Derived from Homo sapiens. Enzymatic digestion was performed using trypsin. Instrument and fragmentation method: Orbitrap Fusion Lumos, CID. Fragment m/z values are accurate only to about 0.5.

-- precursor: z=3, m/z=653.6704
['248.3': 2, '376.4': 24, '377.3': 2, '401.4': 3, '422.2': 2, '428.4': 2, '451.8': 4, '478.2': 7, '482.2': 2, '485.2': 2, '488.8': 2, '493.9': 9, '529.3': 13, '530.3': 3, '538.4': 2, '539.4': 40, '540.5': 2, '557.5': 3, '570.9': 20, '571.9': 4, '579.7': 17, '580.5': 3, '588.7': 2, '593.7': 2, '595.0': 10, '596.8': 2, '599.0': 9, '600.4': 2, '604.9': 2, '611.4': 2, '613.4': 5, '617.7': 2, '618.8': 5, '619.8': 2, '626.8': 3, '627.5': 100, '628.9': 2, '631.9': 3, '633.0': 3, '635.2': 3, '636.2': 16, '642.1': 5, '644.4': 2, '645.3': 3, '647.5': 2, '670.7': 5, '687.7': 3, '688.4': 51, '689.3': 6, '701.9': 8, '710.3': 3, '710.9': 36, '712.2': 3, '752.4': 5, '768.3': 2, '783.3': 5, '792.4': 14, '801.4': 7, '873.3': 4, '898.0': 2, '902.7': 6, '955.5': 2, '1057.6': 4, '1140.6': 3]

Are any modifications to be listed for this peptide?
The answer is yes: a TMT 6/10/11-plex tag on the N-terminus, methylthio (MMTS) blocking on C11 and a TMT 6/10/11-plex tag on K13.

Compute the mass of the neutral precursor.
M = (m/z − 1.00728) × 3 = 1957.989 Da.

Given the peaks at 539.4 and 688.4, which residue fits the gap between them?
Gap of 149.0 observed, consistent with residue mass 149.0 for cysteine (C) with methylthio (MMTS) blocking.

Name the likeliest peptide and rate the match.
[TMT6plex]-EESPSNLATLC[Methylthio]YK[TMT6plex] - secure

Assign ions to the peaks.
376.4 y1, 539.4 y2, 688.4 y3, 902.7 y5, 451.8 y5++, 493.9 b7++, 1057.6 b8, 529.3 b8++, 579.7 b9++, 710.9 b11++, 792.4 b12++, 570.9 b9-H2O++, 627.5 b10-H2O++, 636.2 b10++ or y9-NH3++, 377.3 y1 iso1, 540.5 y2 iso1, 689.3 y3 iso1